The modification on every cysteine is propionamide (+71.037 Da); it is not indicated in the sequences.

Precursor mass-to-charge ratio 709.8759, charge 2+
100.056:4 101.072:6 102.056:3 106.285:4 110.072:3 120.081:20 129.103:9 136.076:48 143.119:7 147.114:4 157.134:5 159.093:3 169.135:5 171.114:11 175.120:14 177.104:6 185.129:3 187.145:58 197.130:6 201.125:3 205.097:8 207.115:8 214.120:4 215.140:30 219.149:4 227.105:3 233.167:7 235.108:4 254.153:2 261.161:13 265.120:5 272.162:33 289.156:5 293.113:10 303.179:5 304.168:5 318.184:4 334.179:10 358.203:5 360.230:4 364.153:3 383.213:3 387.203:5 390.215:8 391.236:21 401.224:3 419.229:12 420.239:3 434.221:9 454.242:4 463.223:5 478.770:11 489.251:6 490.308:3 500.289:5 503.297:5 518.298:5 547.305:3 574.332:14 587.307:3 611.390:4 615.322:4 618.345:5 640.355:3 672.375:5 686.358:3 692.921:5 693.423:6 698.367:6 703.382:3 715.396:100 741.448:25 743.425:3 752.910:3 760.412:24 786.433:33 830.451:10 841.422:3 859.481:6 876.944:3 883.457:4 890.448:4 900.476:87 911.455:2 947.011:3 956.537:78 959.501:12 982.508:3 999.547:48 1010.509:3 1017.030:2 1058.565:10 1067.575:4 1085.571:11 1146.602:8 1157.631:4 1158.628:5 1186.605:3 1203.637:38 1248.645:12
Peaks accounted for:
102.056 immonium E
136.076 immonium Y
143.119 a2
159.093 immonium W
171.114 b2
175.120 y1
254.153 internal-IGT-H2O
272.162 internal-IGT
334.179 b3
364.153 internal-AYE
383.213 internal-PVW
390.215 y4
463.223 b4
478.770 y9++
503.297 y5
574.332 y6
760.412 y7
859.481 y8
956.537 y9
1067.575 y10-H2O
1085.571 y10
1248.645 y11
Interpretation: VAYEPVWAIGTGR
Posterior probability: 0.99
Modified residues: none; Monoisotopic mass: 1417.7354 Da; Precursor error: +1.3 ppm; Neutral mass: 1417.737 Da; Peptide ends: one end was not made by the enzyme

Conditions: Origin (species): Desulfofundulus sp. TPOSR. Sample conditions: strain: TPOSR (DSM 110707); genome: GCF_011393055.1; material: cells; treatment: lactate (20 mM) as electron donor; time: mid-exponential phase. Digestion was done with trypsin. The measurements used Orbitrap Exploris 480 as the mass spectrometer and HCD for fragmentation.